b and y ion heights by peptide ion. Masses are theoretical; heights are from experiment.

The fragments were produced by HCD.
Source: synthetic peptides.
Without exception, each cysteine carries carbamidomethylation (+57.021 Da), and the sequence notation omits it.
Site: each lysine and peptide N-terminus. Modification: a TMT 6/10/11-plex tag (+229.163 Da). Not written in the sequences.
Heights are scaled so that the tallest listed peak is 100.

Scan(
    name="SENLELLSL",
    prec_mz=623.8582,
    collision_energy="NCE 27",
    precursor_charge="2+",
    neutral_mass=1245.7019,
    ms2={132.10: (5, "y1+"), 219.13: (48, "y2+"), 332.22: (8, "y3+"), 445.30: (1, "y4+"), 560.29: (6, "b3+"), 673.37: (14, "b4+"), 802.41: (89, "b5+"), 915.50: (100, "b6+"), 1028.58: (33, "b7+"), 1115.61: (2, "b8+")}
)

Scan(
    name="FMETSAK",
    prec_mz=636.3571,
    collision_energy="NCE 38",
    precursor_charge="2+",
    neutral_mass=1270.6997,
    ms2={376.28: (85, "y1+"), 377.24: (100, "b1+"), 447.31: (38, "y2+"), 508.28: (52, "b2+"), 534.34: (42, "y3+"), 635.39: (69, "y4+"), 637.32: (68, "b3+"), 738.37: (36, "b4+"), 764.44: (50, "y5+"), 825.40: (31, "b5+"), 895.48: (61, "y6+")}
)

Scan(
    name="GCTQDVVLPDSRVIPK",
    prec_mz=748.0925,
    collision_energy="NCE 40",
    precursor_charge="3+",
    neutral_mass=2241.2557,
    ms2={237.17: (2, "y2++"), 287.19: (10, "b1+"), 376.28: (37, "y1+"), 421.29: (2, "y5++"), 447.22: (11, "b2+"), 464.81: (100, "y6++"), 473.33: (89, "y2+"), 548.27: (5, "b3+"), 570.85: (7, "y8++"), 586.41: (12, "y3+"), 627.39: (5, "y9++"), 676.33: (9, "b4+"), 676.93: (3, "y10++"), 685.48: (6, "y4+"), 726.46: (12, "y11++"), 779.40: (6, "b12++"), 783.97: (3, "y12++"), 791.36: (82, "b5+"), 848.00: (2, "y13++"), 890.42: (37, "b6+"), 898.53: (3, "y14++"), 928.61: (15, "y6+"), 989.49: (35, "b7+"), 1102.58: (18, "b8+"), 1140.69: (13, "y8+"), 1253.78: (5, "y9+"), 1314.66: (7, "b10+"), 1352.85: (4, "y10+"), 1451.91: (2, "y11+"), 1566.94: (2, "y12+")}
)

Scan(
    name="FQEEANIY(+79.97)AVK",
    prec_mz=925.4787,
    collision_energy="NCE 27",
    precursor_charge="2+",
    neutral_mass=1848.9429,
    ms2={376.28: (100, "y1+"), 377.24: (32, "b1+"), 475.34: (22, "y2+"), 505.30: (22, "b2+"), 546.38: (15, "y3+"), 634.34: (28, "b3+"), 763.38: (40, "b4+"), 789.41: (28, "y4+"), 834.42: (29, "b5+"), 902.49: (29, "y5+"), 948.46: (22, "b6+"), 1016.54: (24, "y6+"), 1061.55: (28, "b7+"), 1087.58: (27, "y7+"), 1216.62: (19, "y8+"), 1304.58: (10, "b8+"), 1375.61: (10, "b9+"), 1474.68: (41, "b10+")}
)

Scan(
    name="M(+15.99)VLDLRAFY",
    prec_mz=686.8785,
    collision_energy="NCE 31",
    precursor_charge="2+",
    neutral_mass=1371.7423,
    ms2={182.08: (2, "y1+"), 329.15: (3, "y2+"), 377.21: (3, "b1+"), 476.27: (2, "b2+"), 487.29: (4, "b6++"), 522.81: (1, "b7++"), 556.29: (1, "y4+"), 589.36: (2, "b3+"), 596.34: (3, "b8++"), 669.37: (100, "y5+"), 704.39: (28, "b4+"), 784.40: (2, "y6+"), 897.48: (2, "y7+"), 996.55: (5, "y8+")}
)

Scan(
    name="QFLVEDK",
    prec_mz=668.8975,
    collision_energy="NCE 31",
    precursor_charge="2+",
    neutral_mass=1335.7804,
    ms2={358.23: (60, "b1+"), 376.28: (100, "y1+"), 491.30: (32, "y2+"), 505.30: (40, "b2+"), 618.38: (44, "b3+"), 620.35: (35, "y3+"), 717.45: (41, "b4+"), 719.41: (39, "y4+"), 832.50: (34, "y5+"), 846.49: (21, "b5+"), 961.52: (72, "b6+"), 979.57: (65, "y6+")}
)